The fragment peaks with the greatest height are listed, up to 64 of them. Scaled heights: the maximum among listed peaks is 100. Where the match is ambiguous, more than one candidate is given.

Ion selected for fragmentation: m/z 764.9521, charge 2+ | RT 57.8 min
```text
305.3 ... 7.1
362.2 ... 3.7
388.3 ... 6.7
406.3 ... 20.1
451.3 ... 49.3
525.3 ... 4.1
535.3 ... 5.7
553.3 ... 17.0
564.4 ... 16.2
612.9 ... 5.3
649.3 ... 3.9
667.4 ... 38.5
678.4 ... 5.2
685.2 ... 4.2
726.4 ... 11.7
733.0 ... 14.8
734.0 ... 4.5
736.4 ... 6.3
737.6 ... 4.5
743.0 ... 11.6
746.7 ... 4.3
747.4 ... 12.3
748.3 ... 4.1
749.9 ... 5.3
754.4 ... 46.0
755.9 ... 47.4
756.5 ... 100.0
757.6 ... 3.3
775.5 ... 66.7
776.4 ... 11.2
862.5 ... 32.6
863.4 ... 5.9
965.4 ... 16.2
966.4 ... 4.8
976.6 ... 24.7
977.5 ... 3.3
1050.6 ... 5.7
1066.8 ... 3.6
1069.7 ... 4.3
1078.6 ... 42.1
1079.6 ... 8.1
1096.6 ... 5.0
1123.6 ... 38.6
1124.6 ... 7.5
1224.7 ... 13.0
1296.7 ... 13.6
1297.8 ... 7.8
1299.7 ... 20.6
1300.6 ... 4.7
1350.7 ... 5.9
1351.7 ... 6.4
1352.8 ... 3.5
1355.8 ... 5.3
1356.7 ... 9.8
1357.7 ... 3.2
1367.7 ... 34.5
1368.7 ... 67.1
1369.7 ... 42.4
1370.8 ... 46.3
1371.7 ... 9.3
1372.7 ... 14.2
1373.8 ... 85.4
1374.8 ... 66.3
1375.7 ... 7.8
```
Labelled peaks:
y1 +K(tmtpro) 451.3
y2 +L 564.4
y3 +N 678.4
y4 +P 775.5
y4(2+) 388.3
y5 +S 862.5
y6 +N 976.6
y7 +F 1123.6
b1 +(tmtpro)-T 406.3
b2 +F 553.3
b3 +N 667.4
b4 +S 754.4
b6 +PN 965.4
b7 +L 1078.6
b2-H2O 535.3
b3-H2O 649.3
b4-H2O 736.4
a2 525.3
a4 726.4
a7 1050.6
prec-H2O(2+) 755.9
y4 M+1 776.4
y5 M+1 863.4
b6 M+1 966.4
y6 M+1 977.5
b7 M+1 1079.6
y7 M+1 1124.6
Assignment: (tmtpro)-TFNSPNLK(tmtpro)
Match probability: 0.99
Modifications: a TMTpro tag on the N-terminus and a TMTpro tag on K8; Precursor error: -0.6 ppm; Bond coverage: 7 of 7; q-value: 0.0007; Protein match: Roundabout homolog 1 (ROBO1, Q9Y6N7); Location: 1052-1059; Species: Homo sapiens; Precursor neutral mass: 1527.890 Da

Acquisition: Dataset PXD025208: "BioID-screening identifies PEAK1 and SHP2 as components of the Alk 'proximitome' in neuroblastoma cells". Organism: Homo sapiens. The sample: strain: neuroblastoma cell line expressing inducible ALK-BirA*; material: cells; extract: streptavidin pull-down of biotinylated proteins. Protease: trypsin. Note that the data were acquired on Orbitrap Fusion Lumos with CID fragmentation. MS2 resolution: low (0.5 m/z tolerance).